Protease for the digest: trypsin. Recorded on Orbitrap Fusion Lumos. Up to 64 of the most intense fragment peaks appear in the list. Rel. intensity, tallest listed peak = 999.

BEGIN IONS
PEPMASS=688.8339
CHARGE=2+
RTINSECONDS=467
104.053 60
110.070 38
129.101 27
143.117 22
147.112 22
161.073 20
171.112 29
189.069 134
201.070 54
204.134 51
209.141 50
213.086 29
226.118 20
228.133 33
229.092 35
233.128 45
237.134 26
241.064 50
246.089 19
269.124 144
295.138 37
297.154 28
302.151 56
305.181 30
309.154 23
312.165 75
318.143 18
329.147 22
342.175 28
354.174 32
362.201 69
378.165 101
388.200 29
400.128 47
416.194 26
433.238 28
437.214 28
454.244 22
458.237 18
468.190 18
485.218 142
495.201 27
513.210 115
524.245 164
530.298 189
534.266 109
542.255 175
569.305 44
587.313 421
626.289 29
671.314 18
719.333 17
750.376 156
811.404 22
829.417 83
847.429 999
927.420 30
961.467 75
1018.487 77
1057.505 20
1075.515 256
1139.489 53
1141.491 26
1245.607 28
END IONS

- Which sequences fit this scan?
  - MGLGGNPYGPAGTGK - 0.99

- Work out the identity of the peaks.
  y9 (847.429), y7 (587.313), y12 (1075.515), y6 (530.298), y8 (750.376), internal GNP (269.124), b2 (189.069), b6-17 (513.210), y9-18 (829.417), y11 (1018.487), y10 (961.467), y4 (362.201), imm M (104.053), b3 (302.151), y2 (204.134), y7-18 (569.305), internal GGN (229.092), internal GLG (228.133), y3 (305.181), internal GL (171.112), a5 (388.200), internal LGGN (342.175), y5 (433.238), y14 (1245.607), y1-18 (129.101), b5 (416.194), internal GL-28 (143.117), y1 (147.112), y12-18 (1057.505), internal GPA (226.118), a2 (161.073), internal PYG (318.143)

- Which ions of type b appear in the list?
  b2, b3 and b5.

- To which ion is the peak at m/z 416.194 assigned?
  m/z 416.194 represents b5, namely the first 5 residues (MGLGG), charge 1+.

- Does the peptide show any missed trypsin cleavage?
  No missed cleavages.